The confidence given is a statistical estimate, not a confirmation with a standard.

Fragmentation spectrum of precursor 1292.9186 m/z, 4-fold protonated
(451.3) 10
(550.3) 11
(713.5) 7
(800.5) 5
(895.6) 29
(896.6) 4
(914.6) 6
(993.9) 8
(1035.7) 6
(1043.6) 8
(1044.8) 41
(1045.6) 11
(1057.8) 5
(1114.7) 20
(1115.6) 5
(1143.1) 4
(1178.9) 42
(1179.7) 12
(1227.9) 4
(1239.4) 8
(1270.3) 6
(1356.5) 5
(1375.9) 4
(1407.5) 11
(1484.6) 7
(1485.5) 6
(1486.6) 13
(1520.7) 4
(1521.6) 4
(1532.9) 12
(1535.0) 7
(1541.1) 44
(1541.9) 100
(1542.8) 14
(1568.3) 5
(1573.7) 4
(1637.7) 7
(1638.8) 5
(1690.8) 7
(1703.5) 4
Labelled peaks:
y1 451.3
y2 550.3
y3 713.5
y4 800.5
y5 914.6
y6 1043.6
y16^2 1044.8
y22^2 1407.5
b9 1532.9
b12^2 895.6
b14^2 993.9
b15^2 1057.8
b17^2 1143.1
b18^2 1178.9
b21^2 1356.5
b24^2 1541.1
y7 or b16^2 1114.7
Peptide candidates:
  (+304.21)-K(+304.21)QPPGSEEAAGEPVQNGAPEEEQLPPESSYSLLAENSYVK(+304.21) (0.90)
Calculated monoisotopic mass: 5167.6295 Da | Matched intensity: 52% | Backbone bonds with an ion: 14 of 39 | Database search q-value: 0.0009 | Protein: AP-3 complex subunit delta-1 (AP3D1, O14617) | Location: 893-932 | Measured neutral mass: 5167.645 Da | Order not shown by the fragments: K1-A9, A10-E12, P13-V14, N16-G17, P19-E21, E22-L24, P25-A34

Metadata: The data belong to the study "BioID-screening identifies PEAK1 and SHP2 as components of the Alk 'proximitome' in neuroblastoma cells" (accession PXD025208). Taxon: Homo sapiens. The sample: strain: neuroblastoma cell line expressing inducible ALK-BirA*; material: cells; extract: streptavidin pull-down of biotinylated proteins. The peptides result from digestion with trypsin. Instrument: Orbitrap Fusion Lumos, CID. The fragment scans are low resolution (about ±0.5 m/z).